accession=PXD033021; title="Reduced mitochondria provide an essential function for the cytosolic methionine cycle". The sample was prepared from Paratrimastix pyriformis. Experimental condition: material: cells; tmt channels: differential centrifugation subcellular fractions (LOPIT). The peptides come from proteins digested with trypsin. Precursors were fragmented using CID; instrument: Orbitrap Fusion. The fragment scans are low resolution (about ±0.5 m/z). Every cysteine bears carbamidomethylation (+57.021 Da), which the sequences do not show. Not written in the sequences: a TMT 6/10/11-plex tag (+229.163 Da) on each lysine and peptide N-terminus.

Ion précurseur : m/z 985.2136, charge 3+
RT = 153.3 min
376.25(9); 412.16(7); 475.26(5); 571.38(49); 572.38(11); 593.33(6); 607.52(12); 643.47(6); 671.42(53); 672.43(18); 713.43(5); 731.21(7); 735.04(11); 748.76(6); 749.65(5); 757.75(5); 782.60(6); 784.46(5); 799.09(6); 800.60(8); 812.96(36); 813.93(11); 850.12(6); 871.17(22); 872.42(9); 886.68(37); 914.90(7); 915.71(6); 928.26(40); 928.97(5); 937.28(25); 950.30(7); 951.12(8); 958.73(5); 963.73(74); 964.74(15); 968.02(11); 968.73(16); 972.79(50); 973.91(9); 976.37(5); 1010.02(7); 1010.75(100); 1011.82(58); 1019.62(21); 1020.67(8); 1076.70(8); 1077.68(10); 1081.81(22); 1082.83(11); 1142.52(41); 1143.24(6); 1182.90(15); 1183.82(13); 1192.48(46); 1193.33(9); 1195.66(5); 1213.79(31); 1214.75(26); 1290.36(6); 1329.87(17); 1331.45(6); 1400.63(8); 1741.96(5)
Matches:
1) LLN(+0.98)GLYDGHPWQFTAPLEPVVK 95%
Mass error: +1.2 ppm
Backbone bonds with an ion: 12 of 21
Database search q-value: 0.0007
From protein: Glycosyl group 1 family protein (PAPYR_8754, A0ABQ8UA14)
Order not shown by the fragments: L1-N3, G4-D7, P10-Q12, P16-L17, P19-V20
Fragment matches:
y1: 376.25
y2: 475.26
b3: 571.38
b3 iso1: 572.38
b9++: 607.52
y4: 671.42
y4 iso1: 672.43
y5-H2O: 782.60
y5: 800.60
b12++: 812.96
y13++: 871.17
b13++: 886.68
b14-H2O++: 928.26
b14++: 937.28
b15-H2O++: 963.73
y15++: 968.02
b15++: 972.79
y7: 1010.75
y7 iso1: 1011.82
b7: 1019.62
b7 iso1: 1020.67
b8: 1076.70
b17++: 1077.68
y8: 1081.81
y8 iso1: 1082.83
b18++: 1142.52
y9: 1182.90
y9 iso1: 1183.82
y19++: 1192.48
b9-H2O: 1195.66
b9: 1213.79
b9 iso1: 1214.75
y10: 1329.87